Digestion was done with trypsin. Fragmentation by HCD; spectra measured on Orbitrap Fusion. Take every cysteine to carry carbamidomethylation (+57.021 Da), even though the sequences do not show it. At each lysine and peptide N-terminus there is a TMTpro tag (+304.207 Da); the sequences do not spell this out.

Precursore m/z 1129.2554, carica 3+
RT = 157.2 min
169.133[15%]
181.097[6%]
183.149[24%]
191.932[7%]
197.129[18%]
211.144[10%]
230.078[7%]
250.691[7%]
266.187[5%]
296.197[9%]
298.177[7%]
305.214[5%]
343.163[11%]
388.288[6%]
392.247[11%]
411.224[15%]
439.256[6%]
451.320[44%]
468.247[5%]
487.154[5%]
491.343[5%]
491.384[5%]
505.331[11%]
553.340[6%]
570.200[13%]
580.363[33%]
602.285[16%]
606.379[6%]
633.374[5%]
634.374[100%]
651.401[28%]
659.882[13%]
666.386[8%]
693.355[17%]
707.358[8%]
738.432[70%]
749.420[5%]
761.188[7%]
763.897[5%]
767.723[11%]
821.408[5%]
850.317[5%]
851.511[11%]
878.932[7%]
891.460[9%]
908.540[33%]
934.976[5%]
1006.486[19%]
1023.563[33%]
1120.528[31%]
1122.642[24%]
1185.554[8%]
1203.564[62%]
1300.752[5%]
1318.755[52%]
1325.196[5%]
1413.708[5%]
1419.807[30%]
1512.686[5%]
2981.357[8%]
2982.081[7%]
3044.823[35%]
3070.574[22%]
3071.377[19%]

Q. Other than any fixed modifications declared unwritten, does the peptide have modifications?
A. Yes, report phosphorylation on T8.

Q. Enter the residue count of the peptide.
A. 25 residues long.

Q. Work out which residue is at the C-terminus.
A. Lysine (K)

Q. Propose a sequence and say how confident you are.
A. SLEPCDNT(ph)PIIDNITPVVDGISAEK
Confidence: 0.90
Competing matches: none

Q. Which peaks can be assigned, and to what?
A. 169.133 is int PV-CO, 183.149 is int PI-CO, 197.129 is int PV, 211.144 is int PI, 230.078 is int DN, 296.197 is int PVV, 298.177 is int TPV, 305.214 is tag ion, 343.163 is int IDN, 392.247 is b1, 411.224 is int PVVD, 439.256 is int PIID, 451.320 is y1, 468.247 is int PVVDG, 505.331 is b2, 580.363 is y2, 606.379 is a3, 634.374 is b3, 651.401 is y3, 659.882 is y10++, 666.386 is int PIIDNI, 738.432 is y4, 851.511 is y5, 891.460 is b5, 908.540 is y6, 1006.486 is b6, 1023.563 is y7, 1120.528 is b7, 1122.642 is y8, 1203.564 is b8-H3PO4, 1300.752 is y10-H2O, 1318.755 is y10, 1413.708 is b10-H3PO4, 1419.807 is y11

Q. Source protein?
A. Kinesin heavy chain isoform 5C (Kif5c, P28738), residues 389 to 413; the same sequence is also encoded elsewhere (other genes: 2).

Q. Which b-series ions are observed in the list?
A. b1, b2, b3, b5, b6 and b7.

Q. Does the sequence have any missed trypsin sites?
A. No site was missed.